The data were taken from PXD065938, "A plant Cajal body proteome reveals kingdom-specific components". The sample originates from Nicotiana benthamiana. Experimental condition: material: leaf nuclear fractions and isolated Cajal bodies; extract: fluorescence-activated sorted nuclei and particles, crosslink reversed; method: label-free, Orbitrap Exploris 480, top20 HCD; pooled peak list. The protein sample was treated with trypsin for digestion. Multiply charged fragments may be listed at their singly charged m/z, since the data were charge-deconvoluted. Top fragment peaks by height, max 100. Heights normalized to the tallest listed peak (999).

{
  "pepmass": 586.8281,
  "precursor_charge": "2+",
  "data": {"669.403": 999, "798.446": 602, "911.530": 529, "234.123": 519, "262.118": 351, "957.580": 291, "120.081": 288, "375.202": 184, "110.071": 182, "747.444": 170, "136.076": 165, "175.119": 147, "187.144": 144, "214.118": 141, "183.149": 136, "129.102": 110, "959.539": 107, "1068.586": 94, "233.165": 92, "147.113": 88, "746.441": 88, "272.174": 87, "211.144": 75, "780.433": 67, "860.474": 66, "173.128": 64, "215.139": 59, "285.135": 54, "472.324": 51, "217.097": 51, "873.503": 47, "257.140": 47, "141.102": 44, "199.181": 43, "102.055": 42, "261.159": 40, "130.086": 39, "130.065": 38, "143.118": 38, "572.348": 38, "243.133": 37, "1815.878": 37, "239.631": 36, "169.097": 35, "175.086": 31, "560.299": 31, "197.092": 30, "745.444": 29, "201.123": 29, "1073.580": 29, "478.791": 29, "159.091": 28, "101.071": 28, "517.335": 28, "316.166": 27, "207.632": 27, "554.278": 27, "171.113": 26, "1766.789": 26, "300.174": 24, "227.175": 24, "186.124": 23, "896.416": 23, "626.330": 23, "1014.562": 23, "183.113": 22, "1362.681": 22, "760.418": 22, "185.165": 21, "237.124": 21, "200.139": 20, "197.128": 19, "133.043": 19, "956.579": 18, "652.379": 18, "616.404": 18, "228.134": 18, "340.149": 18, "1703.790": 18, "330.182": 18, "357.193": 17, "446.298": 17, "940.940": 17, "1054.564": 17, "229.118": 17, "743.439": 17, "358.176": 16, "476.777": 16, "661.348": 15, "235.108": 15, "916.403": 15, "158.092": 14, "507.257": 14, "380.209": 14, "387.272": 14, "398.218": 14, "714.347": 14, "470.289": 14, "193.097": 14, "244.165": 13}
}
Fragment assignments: y(1) 175.119, y(3) 387.272, y(5) 572.348, y(6) 669.403, y(7) 798.446, y(8) 911.530, b(2) 262.118, b(3) 375.202, y(1)-NH3 158.092, y(6)-NH3 652.379, y(7)-H2O 780.433, b(3)-H2O 357.193, b(3)-NH3 358.176, a(2) 234.123, int PA-CO 141.102, int PA 169.097, int NL-CO 200.139, int IE-CO 215.139, int NL 228.134, int FI-CO 233.165, int IE 243.133, int FI 261.159, imm E 102.055, imm F 120.081
ID: NFIEPANLVR [90%]
Mods: none
Calculated monoisotopic mass: 1171.6350 Da
Error: +5.7 ppm
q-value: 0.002
Observed mass: 1171.642 Da
Order not shown by the fragments: N1-F2, A6-N7, L8-V9